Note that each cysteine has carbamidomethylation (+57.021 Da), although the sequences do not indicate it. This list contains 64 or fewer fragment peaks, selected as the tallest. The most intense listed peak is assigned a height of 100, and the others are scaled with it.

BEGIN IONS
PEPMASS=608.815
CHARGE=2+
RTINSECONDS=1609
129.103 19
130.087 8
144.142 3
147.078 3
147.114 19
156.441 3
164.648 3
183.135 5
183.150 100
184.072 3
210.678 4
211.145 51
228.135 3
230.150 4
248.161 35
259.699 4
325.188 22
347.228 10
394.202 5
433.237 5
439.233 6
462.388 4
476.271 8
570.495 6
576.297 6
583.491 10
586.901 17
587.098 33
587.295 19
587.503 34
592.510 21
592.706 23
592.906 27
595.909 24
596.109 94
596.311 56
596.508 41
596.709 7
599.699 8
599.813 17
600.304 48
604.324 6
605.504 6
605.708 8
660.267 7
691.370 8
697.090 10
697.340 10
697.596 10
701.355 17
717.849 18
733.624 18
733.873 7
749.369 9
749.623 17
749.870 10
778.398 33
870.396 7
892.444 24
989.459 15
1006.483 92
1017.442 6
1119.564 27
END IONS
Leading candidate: PLNNSSQEVTK (confidence 99%)
PTMs: none
Chemical formula: C50H85N15O20
Calculated mass: 1215.6095 Da
Matched intensity: 49%
Taxon: Homo sapiens
Precursor neutral mass: 1215.615 Da
Order not shown by the fragments: none
Interpreted peaks:
129.103,y1-H2O
130.087,y1-NH3
147.114,y1
183.150,a2
211.145,b2
228.135,int LN
230.150,y2-H2O
248.161,y2
325.188,b3
347.228,y3
439.233,b4
476.271,y4
587.295,y5-NH3
599.813,precursor-H2O++
600.304,precursor-NH3++
604.324,y5
691.370,y6
778.398,y7
870.396,b8
892.444,y8
989.459,y9-NH3
1006.483,y9
1119.564,y10

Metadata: The sample was obtained from Homo sapiens. Fragmentation | HCD.